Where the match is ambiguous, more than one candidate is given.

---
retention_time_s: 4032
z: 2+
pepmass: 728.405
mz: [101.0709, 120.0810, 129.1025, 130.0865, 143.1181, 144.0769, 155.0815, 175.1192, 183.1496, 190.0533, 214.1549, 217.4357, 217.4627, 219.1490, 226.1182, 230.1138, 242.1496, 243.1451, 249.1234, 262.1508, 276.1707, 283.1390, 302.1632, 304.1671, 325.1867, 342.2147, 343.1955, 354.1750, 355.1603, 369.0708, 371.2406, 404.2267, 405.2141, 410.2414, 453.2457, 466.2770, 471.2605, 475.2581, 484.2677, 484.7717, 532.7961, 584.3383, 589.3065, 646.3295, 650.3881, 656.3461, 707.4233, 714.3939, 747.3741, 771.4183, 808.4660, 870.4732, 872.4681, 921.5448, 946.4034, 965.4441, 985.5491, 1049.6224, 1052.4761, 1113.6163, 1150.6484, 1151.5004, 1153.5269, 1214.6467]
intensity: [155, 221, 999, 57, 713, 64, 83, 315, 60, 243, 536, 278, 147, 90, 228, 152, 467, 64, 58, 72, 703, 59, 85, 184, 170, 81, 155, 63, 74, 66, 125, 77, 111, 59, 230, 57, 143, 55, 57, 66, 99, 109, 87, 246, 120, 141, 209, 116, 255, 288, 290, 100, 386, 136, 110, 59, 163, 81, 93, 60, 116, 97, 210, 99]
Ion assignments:
101.0709 → immonium Q
143.1181 → a1
175.1192 → y1
214.1549 → a2
242.1496 → b2
325.1867 → b3-H2O
343.1955 → b3
371.2406 → y3
453.2457 → b4-H2O
471.2605 → b4
484.2677 → y9-H2O(2+)
484.7717 → y9-NH3(2+)
584.3383 → b5
707.4233 → y7-CH4SO
714.3939 → y6
771.4183 → y7
808.4660 → y8-CH4SO
872.4681 → y8
985.5491 → y9
1113.6163 → y10
1214.6467 → y11
Putative peptide: (+57.02)-LATQLTGPVM(+15.99)PVR, 70%; else anything else, 30%
Measured neutral mass: 1454.795 Da

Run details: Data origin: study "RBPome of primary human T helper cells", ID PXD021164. Taxonomy: Homo sapiens. Sample details: material: CD4+ T helper cells (TH0 culture); treatment: UV crosslinking; extract: oligo-dT RNA interactome capture eluate, RNase treated. The peptides come from proteins digested with trypsin. Instrument: Q Exactive HF, HCD.